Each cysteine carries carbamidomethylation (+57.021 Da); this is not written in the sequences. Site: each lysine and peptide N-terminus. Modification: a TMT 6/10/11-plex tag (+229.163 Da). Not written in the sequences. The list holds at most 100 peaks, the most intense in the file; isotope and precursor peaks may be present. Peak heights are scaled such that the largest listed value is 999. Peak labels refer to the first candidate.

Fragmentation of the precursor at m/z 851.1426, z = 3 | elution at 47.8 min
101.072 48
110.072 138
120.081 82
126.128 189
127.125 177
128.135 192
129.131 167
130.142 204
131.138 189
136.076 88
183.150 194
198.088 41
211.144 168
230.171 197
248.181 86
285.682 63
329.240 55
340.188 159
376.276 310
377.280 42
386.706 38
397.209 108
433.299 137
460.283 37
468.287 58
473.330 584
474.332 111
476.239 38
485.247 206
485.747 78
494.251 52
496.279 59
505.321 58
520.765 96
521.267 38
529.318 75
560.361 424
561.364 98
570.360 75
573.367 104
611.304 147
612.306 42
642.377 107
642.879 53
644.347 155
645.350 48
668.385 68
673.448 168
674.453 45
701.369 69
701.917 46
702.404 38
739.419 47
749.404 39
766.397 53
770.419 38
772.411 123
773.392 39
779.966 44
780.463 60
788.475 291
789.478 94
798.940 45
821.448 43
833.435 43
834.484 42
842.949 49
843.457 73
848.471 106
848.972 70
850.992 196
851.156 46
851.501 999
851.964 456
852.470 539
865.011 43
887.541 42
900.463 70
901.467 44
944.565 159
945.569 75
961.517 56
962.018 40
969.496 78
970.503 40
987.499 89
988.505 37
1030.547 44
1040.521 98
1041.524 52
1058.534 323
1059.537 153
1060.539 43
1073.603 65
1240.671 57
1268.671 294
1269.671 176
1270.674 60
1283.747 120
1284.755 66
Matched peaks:
376.28	y1
473.33	y2
560.36	y3
673.45	y4
788.48	y5
887.54	y6
944.57	y7
1073.60	y8
1283.75	y10
642.38	y10++
329.24	b1
529.32	b3
644.35	b4
701.37	b5
772.41	b6
900.46	b7
987.50	b8
1058.53	b9
1268.67	b11
969.50	b8-H2O
1040.52	b9-H2O
1240.67	a11
183.15	PL-CO internal
211.14	PL internal
340.19	PLE internal
397.21	PLEG internal
496.28	PLEGV internal
611.30	PLEGVD internal
101.07	imm Q
230.17	intact tag
126.13	reporter ion
127.13	reporter ion
128.14	reporter ion
129.13	reporter ion
130.14	reporter ion
131.14	reporter ion
377.28	y1 M+1
474.33	y2 M+1
561.36	y3 M+1
612.31	PLEGVD internal M+1
642.88	y10++ M+1
645.35	b4 M+1
674.45	y4 M+1
789.48	y5 M+1
901.47	b7 M+1
945.57	y7 M+1
970.50	b8-H2O M+1
988.51	b8 M+1
1041.52	b9-H2O M+1
1059.54	b9 M+1
1060.54	b9 M+2
1269.67	b11 M+1
1270.67	b11 M+2
1284.76	y10 M+1
Potential peptides:
1. VAEN(deam)GAQSAPLPLEGVDISPK | 99%
Mods: deamidation on N4
Error: +4.4 ppm
Share of listed intensity explained: 60%
Cleavages seen: 17 of 20
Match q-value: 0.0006
Observed mass: 2550.406 Da
Stretches of unproven order: A2-E3, P10-L11, P12-L13

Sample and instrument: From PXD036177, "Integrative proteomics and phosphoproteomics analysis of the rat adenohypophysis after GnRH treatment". Sample: Rattus norvegicus. The digesting enzyme was trypsin. Fragmentation: HCD; instrument: Q Exactive HF.